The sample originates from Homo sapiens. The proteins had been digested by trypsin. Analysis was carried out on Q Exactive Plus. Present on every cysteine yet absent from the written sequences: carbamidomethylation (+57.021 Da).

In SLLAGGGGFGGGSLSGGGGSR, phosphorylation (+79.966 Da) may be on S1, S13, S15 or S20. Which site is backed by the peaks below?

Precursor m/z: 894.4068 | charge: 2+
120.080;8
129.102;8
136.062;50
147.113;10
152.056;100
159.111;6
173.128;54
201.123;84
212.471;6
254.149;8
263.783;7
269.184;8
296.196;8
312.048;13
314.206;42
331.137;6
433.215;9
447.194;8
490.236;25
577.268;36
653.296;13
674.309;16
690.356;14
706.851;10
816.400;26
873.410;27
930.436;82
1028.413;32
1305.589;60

Evidence: y7 at 577.268 and y8 at 690.356. Fits S13. Does not fit S15. The assignment to S13 agrees with y6 at 490.236, y7 at 577.268 and y8 at 690.356, while the assignment to S20 does not. S13, not S1, is consistent with b2 at 201.123, b3 at 314.206 and y12 at 1028.413. The modification is located at S13, i.e. SLLAGGGGFGGGS(+79.97)LSGGGGSR.

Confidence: 0.99
Fragment ions: {"b2": 201.12, "y12-H3PO4": 930.44, "y17-H3PO4": 1305.59, "a2": 173.13, "b3": 314.21, "y7": 577.27, "y12": 1028.41, "y11-H3PO4": 873.41, "y10-H3PO4": 816.40, "y6": 490.24, "y8": 690.36, "y17-H3PO4++": 653.30, "y5": 433.22, "b3-H2O": 296.20, "immonium F": 120.08}